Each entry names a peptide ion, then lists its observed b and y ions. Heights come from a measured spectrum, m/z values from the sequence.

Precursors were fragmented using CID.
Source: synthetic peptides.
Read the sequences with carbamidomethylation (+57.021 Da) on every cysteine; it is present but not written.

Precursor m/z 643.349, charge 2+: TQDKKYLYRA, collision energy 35
230.114[16] b2
246.156[7] y2
301.169[4] b5^2
343.187[14] y5^2
345.140[21] b3
382.701[4] b6^2
407.235[8] y6^2
409.219[18] y3
439.243[3] b7^2
471.282[46] y7^2
473.235[15] b4
520.774[3] b8^2
522.303[34] y4
528.795[41] y8^2
592.825[1] y9^2
598.825[67] b9^2
601.330[22] b5
685.367[100] y5
764.394[10] b6
813.462[89] y6
877.478[10] b7
941.557[46] y7
1040.541[5] b8
1056.584[42] y8

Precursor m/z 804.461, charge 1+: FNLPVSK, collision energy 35
234.145[5] y2
262.119[6] b2
333.213[1] y3
375.203[6] b3
430.266[100] y4
472.255[4] b4
543.350[29] y5
571.324[13] b5
657.393[3] y6
658.356[11] b6

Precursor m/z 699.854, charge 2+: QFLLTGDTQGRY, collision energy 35
276.134[9] b2
338.182[2] y2
389.218[23] b3
395.204[16] y3
449.207[2] y8^2
502.302[12] b4
505.749[11] y9^2
523.262[11] y4
562.291[6] y10^2
603.350[11] b5
609.317[38] b11^2
624.310[23] y5
635.825[5] y11^2
660.372[7] b6
739.337[13] y6
775.398[6] b7
796.358[83] y7
876.446[4] b8
897.406[100] y8
1004.505[5] b9
1010.490[34] y9
1061.526[1] b10
1123.574[24] y10
1217.627[5] b11

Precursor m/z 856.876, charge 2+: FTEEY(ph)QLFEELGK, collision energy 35
249.123[3] b2
317.218[11] y3
361.690[2] y6^2
378.166[3] b3
418.232[3] y7^2
446.261[23] y4
482.261[5] y8^2
507.209[4] b4
575.304[46] y5
668.297[11] y10^2
722.372[74] y6
732.818[24] y11^2
750.238[16] b5
835.456[100] y7
878.297[12] b6
963.515[25] y8
991.381[22] b7
1138.449[18] b8
1206.544[27] y9
1267.492[9] b9
1335.587[16] y10
1396.534[9] b10
1464.629[6] y11
1509.619[16] b11
1566.640[7] b12

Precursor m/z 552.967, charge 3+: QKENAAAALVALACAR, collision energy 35
175.119[4] y1
246.156[7] y2
286.145[1] b5^2
331.176[2] y6^2
357.182[2] b7^2
380.710[3] y7^2
392.701[8] b8^2
406.187[61] y3
437.252[3] y8^2
449.243[22] b9^2
477.224[70] y4
498.777[56] b10^2
500.246[2] b4
508.289[2] y10^2
534.296[55] b11^2
543.808[19] y11^2
571.283[2] b5
590.308[91] y5
626.356[100] b13^2
636.348[4] y13^2
642.321[3] b6
661.345[37] y6
700.869[1] y14^2
706.372[22] b14^2
713.358[5] b7
741.890[30] b15^2
760.413[17] y7
764.917[4] y15^2
784.395[5] b8
873.497[2] y8
897.479[5] b9

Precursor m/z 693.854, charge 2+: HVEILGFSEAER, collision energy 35
237.135[27] b2
304.162[1] y2
366.177[11] b3
375.199[5] y3
398.721[1] b7^2
442.237[1] b8^2
479.261[21] b4
504.241[4] y4
542.277[3] b10^2
591.273[14] y5
592.345[34] b5
649.367[13] b6
738.342[14] y6
795.363[79] y7
796.435[18] b7
883.467[3] b8
908.447[43] y8
1012.510[5] b9
1021.531[30] y9
1083.547[3] b10
1150.574[100] y10
1212.589[8] b11
1249.642[13] y11

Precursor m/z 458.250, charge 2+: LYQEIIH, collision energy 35
156.077[3] y1
269.161[4] y2
277.155[37] b2
320.177[8] y5^2
382.245[7] y3
401.708[8] y6^2
405.213[9] b3
511.287[30] y4
534.256[3] b4
639.346[100] y5
647.340[2] b5
760.424[2] b6
802.409[8] y6

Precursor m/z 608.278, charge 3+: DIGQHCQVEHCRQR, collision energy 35
229.118[5] b2
303.178[3] y2
378.688[9] y5^2
443.209[3] y6^2
492.743[5] y7^2
534.232[3] b9^2
551.257[8] b5
556.773[6] y8^2
602.762[26] b10^2
636.788[30] y9^2
705.317[71] y10^2
711.288[3] b6
756.368[3] y5
760.828[5] b12^2
769.347[6] y11^2
797.857[100] y12^2
824.857[5] b13^2
839.346[2] b7
1067.458[3] b9